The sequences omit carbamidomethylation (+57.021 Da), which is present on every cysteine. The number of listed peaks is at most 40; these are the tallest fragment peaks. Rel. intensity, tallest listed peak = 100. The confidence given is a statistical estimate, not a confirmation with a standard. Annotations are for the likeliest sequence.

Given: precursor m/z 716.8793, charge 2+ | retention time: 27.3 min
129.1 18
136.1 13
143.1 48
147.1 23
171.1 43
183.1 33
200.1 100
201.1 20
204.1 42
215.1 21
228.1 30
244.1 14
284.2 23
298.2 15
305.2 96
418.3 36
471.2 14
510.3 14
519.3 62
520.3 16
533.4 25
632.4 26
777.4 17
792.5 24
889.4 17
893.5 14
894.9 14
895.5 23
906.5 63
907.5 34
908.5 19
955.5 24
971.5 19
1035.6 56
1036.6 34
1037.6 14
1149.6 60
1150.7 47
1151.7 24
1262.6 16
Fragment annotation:
mz,ion
147.1,y1 +K
204.1,y2 +G
305.2,y3 +T
418.3,y4 +I
519.3,y5 +T
632.4,y6 +I
792.5,y7 +C
906.5,y8 +N
1035.6,y9 +E
1149.6,y10 +N
1262.6,y11 +L
171.1,b2 +GL
284.2,b3 +L
129.1,y1-H2O
889.4,y8-NH3
510.3,b5-NH3
143.1,a2
520.3,y5 M+1
907.5,y8 M+1
1036.6,y9 M+1
1150.7,y10 M+1
Top hit: GLLNENCITITGK
Assignment confidence: near certain
Alternative assignments: none found
PTMs: only the fixed ones; Molecular formula: C60H105N17O21S; Source protein: Dihydroxy-acid dehydratase (ilvD, A9A271); Location: 334-346; Protein's organism: Nitrosopumilus maritimus; Neutral mass: 1431.744 Da; Order taken from the database: G1-L2

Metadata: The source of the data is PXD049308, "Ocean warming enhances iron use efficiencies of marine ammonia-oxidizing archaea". The analysed material came from Nitrosopumilus maritimus SCM1. Recorded for this sample: strain: SCM1; material: whole cells; medium: trace metal clean medium with 1 mM ammonia. Cleavage enzyme: trypsin. Run on Orbitrap Fusion. Fragment m/z values are accurate only to about 0.5.